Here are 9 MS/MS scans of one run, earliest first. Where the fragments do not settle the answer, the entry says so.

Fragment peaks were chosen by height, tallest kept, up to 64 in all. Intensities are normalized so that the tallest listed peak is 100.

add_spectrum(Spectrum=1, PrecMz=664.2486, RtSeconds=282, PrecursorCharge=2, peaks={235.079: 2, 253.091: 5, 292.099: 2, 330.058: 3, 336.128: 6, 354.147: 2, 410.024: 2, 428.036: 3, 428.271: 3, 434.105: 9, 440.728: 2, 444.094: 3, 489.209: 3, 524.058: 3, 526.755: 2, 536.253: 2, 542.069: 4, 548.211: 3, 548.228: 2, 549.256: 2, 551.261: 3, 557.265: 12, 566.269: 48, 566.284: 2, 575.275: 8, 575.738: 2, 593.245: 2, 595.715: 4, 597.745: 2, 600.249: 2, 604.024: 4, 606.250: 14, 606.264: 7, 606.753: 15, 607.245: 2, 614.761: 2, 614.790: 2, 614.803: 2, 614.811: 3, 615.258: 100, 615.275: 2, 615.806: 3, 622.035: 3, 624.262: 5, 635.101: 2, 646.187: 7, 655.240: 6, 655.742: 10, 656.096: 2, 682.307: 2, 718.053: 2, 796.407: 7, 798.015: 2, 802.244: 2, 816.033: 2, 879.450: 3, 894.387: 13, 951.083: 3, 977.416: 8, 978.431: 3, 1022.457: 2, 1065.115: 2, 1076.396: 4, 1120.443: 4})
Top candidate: HDT[Phospho]PDSS[Phospho]PRR [80%]; alternatively HDT[Phospho]PDS[Phospho]SPRR [20%]
Peak annotations (best match): 428.271 y3; 682.307 y5; 894.387 y7; 595.715 y9++; 253.091 b2; 434.105 b3; 646.187 b5; 796.407 y7-H3PO4; 977.416 y8-H3PO4; 489.209 y8-H3PO4++; 235.079 b2-H2O; 336.128 b3-H3PO4; 548.211 b5-H3PO4; 802.244 b7-H3PO4; 615.258 p-H3PO4++; 655.240 p-H2O++; 655.742 p-NH3++

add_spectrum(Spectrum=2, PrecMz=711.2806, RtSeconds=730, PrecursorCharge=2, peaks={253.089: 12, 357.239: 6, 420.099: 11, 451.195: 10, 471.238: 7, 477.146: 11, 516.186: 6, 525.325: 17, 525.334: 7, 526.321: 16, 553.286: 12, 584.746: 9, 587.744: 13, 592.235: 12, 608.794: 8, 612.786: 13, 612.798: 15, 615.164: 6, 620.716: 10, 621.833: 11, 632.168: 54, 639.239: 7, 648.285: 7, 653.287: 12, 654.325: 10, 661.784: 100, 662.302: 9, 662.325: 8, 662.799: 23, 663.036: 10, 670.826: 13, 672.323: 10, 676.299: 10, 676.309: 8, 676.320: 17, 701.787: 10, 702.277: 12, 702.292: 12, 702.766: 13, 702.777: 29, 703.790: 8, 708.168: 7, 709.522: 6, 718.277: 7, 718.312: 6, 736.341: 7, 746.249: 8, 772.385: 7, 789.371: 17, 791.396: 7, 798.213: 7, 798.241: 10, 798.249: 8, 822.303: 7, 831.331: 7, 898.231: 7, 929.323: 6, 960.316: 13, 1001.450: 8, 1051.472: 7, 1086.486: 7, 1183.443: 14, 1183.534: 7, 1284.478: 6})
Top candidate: HTPDQS[Phospho]PGMESR [90%]
Modifications: phosphorylation on S6; Calculated monoisotopic mass: 1420.5442 Da; Error: +1.7 ppm; Intensity explained: 10%; Order not shown by the fragments: P3-D4, Q5-S6, P7-M9, E10-R12
Peak annotations: 676.309 y6; 1183.443 y10; 1284.478 y11; 451.195 b4; 746.249 b6; 516.186 b9++; 702.277 p-H2O++; 702.766 p-NH3++

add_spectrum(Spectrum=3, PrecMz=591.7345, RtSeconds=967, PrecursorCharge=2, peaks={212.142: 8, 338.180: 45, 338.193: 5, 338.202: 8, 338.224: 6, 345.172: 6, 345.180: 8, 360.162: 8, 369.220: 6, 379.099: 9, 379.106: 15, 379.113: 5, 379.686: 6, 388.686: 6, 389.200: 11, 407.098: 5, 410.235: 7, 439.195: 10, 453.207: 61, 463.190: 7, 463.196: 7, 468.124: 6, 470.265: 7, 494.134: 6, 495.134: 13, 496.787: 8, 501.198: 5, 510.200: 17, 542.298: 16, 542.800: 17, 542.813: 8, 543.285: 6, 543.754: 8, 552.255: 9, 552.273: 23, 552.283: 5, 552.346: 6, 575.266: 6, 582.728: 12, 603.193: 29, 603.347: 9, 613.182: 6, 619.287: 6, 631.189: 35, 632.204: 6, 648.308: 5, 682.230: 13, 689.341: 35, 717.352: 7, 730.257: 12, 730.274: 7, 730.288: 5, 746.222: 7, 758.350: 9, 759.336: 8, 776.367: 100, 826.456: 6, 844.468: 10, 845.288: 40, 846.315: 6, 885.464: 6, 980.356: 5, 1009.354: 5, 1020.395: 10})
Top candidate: Y[Phospho]YSHVDYR [65%]; alternatively YY[Phospho]SHVDYR [30%]
Peak annotations (best match): 338.180 y2; 453.207 y3; 552.273 y4; 689.341 y5; 345.172 y5++; 776.367 y6; 388.686 y6++; 407.098 b2; 494.134 b3; 631.189 b4; 730.257 b5; 845.288 b6; 758.350 y6-H2O; 759.336 y6-NH3; 379.686 y6-H2O++; 613.182 b4-H2O; 379.106 a2; 603.193 a4; 582.728 p-H2O++; 439.195 int. SHVD

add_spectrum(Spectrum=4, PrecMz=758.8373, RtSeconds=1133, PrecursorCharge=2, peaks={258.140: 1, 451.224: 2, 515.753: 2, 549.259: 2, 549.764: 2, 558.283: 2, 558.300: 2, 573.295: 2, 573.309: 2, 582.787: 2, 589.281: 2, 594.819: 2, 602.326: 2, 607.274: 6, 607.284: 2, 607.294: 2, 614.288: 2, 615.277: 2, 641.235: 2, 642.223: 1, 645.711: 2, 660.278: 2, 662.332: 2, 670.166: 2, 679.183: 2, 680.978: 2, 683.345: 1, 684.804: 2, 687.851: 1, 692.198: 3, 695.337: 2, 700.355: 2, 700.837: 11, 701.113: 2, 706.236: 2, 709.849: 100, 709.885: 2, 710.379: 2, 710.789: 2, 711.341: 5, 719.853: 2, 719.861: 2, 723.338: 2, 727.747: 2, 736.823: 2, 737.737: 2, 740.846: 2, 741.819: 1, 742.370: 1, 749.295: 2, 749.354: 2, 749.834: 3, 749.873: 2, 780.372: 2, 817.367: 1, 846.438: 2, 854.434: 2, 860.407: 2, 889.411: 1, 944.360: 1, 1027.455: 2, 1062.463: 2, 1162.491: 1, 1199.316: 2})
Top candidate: TSDLRDEASSVT[Phospho]R [55%]; alternatively TSDLRDEAS[Phospho]SVTR [20%]; alternatively TSDLRDEASS[Phospho]VTR [15%]
Peak annotations (best match): 944.360 y8; 607.284 y10++; 573.295 b5; 817.367 b7; 1062.463 b10; 602.326 y6-H3PO4; 558.300 y10-H3PO4++; 709.849 p-H3PO4++; 749.834 p-H2O++

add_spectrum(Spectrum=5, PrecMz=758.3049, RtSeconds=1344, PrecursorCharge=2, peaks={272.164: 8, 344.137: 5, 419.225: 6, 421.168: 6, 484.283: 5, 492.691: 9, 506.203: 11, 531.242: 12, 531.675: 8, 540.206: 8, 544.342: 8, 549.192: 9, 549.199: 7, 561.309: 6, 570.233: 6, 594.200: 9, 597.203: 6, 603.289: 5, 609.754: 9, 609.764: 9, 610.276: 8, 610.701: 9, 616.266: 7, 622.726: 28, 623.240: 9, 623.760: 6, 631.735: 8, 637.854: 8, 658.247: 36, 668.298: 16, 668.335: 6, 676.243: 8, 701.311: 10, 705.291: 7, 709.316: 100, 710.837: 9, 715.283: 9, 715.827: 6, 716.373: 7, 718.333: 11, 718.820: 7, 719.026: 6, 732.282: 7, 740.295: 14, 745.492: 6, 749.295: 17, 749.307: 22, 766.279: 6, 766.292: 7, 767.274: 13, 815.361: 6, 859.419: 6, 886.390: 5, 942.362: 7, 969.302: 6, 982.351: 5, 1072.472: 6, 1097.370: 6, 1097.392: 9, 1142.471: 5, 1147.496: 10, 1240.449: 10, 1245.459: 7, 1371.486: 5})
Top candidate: SLAFDSEHS[Phospho]ADEK [95%]
Modifications: phosphorylation on S9; Calculated monoisotopic mass: 1514.5926 Da; Error: +1.7 ppm; Intensity explained: 42%; Order not shown by the fragments: S1-L2, S6-E7, H8-D11, E12-K13
Peak annotations: 766.279 y6; 982.351 y8; 1097.370 y9; 549.192 y9++; 622.726 y10++; 658.247 y11++; 272.164 b3; 419.225 b4; 1240.449 b11; 531.242 y5-H3PO4; 668.298 y6-H3PO4; 603.289 b6-H2O; 1142.471 b11-H3PO4; 676.243 b12-H2O++; 709.316 p-H3PO4++; 749.295 p-H2O++

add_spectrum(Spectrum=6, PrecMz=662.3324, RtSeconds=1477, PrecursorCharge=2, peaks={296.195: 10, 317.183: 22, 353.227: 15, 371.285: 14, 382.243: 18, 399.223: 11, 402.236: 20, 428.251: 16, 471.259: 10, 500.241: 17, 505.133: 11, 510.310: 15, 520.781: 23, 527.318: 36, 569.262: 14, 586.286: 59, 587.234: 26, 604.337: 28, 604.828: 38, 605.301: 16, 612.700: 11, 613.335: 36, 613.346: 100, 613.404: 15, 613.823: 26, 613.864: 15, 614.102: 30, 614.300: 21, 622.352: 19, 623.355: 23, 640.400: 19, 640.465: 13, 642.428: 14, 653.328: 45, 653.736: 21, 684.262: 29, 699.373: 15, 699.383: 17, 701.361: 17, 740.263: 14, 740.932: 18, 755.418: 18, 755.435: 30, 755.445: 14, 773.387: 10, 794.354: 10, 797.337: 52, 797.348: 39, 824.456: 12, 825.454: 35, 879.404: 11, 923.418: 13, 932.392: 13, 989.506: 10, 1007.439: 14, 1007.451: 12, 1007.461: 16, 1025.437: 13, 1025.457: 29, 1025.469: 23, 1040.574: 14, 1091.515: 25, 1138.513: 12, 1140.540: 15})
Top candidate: GKIEVLDS[Phospho]PASK [98%]
Modifications: phosphorylation on S8; Calculated monoisotopic mass: 1322.6483 Da; Error: +1.5 ppm; Intensity explained: 37%; Order not shown by the fragments: G1-I3, P9-K12
Peak annotations: 402.236 y4; 684.262 y6; 797.348 y7; 1025.457 y9; 428.251 b4; 527.318 b5; 640.400 b6; 755.435 b7; 471.259 y5-H3PO4; 586.286 y6-H3PO4; 699.373 y7-H3PO4; 1007.439 y9-H2O; 1040.574 y10-H3PO4; 520.781 y10-H3PO4++; 824.456 b8-H3PO4; 613.346 p-H3PO4++; 653.328 p-H2O++

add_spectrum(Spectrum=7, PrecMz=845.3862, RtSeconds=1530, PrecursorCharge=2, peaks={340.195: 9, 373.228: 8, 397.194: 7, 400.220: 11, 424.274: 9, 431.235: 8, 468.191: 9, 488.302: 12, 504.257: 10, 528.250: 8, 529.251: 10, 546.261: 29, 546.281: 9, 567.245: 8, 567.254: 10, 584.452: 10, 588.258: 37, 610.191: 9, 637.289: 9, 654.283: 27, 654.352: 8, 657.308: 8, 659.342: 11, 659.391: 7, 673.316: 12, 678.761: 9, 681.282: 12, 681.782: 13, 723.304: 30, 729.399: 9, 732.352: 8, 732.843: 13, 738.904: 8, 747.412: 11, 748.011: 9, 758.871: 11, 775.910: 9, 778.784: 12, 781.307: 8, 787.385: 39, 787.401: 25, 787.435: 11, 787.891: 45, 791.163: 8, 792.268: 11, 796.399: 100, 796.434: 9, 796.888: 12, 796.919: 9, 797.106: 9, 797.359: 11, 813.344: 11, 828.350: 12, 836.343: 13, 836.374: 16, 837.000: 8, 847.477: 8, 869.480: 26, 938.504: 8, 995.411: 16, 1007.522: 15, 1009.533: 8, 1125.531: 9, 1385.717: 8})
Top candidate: KTS[Phospho]AVSS[Phospho]PLLDQQR [60%]; alternatively KT[Phospho]SAVSS[Phospho]PLLDQQR [25%]; alternatively KTSAVS[Phospho]S[Phospho]PLLDQQR [15%]
Peak annotations (best match): 431.235 y3; 546.261 y4; 659.342 y5; 869.480 y7; 567.254 b5; 654.283 b6; 528.250 y4-H2O; 938.504 y8-H3PO4; 732.352 y13-H3PO4++; 723.304 b7-H3PO4; 796.399 p-H3PO4++; 836.374 p-H2O++

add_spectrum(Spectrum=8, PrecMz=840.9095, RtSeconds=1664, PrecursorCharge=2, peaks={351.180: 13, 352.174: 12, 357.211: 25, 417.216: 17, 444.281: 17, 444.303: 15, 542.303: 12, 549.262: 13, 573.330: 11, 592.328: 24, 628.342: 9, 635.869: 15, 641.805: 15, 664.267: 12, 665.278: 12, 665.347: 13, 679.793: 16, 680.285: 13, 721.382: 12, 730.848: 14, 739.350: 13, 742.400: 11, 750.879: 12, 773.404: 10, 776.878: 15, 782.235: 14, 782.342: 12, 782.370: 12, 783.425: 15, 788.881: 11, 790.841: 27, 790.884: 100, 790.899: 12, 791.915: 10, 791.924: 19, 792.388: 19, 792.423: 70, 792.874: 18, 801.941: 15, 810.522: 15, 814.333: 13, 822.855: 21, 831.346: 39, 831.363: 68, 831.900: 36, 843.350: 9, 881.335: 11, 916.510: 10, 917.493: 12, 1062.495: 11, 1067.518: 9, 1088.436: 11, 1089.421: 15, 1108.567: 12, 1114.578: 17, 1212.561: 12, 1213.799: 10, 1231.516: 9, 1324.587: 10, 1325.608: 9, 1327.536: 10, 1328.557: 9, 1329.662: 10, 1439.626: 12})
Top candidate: KIDPSSS[Phospho]LEAEPLSK [40%]; alternatively KIDPS[Phospho]SSLEAEPLSK [25%]; alternatively KIDPSS[Phospho]SLEAEPLSK [25%]
Peak annotations (best match): 444.281 y4; 573.330 y5; 773.404 y7; 1324.587 y12; 1439.626 y13; 357.211 b3; 628.342 b6; 791.924 p-H3PO4++; 831.900 p-H2O++

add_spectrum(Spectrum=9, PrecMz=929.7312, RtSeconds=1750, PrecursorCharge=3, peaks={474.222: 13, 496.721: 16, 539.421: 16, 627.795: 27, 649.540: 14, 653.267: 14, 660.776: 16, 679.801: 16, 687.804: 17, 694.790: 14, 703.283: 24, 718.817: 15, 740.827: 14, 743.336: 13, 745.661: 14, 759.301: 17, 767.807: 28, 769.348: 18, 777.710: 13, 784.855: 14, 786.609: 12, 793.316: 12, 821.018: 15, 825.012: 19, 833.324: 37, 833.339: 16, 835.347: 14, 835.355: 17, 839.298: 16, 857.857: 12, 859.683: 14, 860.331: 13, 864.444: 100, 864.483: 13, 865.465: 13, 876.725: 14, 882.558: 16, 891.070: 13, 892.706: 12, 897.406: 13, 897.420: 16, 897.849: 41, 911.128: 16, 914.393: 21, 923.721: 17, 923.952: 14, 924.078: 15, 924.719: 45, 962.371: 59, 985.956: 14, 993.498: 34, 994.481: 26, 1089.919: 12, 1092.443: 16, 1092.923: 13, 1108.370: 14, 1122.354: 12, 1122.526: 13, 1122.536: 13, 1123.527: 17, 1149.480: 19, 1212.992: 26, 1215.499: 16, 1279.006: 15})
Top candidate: LPQQDHTTTTDS[Phospho]EMEEPYLQESK [30%]; alternatively LPQQDHT[Phospho]TTTDSEMEEPYLQESK [20%]; alternatively LPQQDHTT[Phospho]TTDSEMEEPYLQESK [15%]; alternatively LPQQDHTTTT[Phospho]DSEMEEPYLQESK [10%]
Peak annotations (best match): 864.444 y7; 993.498 y8; 1122.536 y9; 859.683 y21+++; 1123.527 b10; 703.283 b12++; 767.807 b13++; 833.324 b14++; 897.849 b15++; 962.371 b16++; 1092.443 b18++; 1212.992 b20++; 474.222 y4-NH3; 718.817 b13-H3PO4++; 759.301 b13-NH3++; 923.721 p-H2O+++

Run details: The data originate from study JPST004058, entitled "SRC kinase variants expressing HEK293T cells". Sample from Homo sapiens. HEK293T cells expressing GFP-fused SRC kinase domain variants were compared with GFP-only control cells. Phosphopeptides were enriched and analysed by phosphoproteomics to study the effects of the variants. Recorded for this sample: strain: HEK293T; material: cell lysate; extract: TiO2 phosphopeptide enrichment. Proteolytic enzyme: trypsin.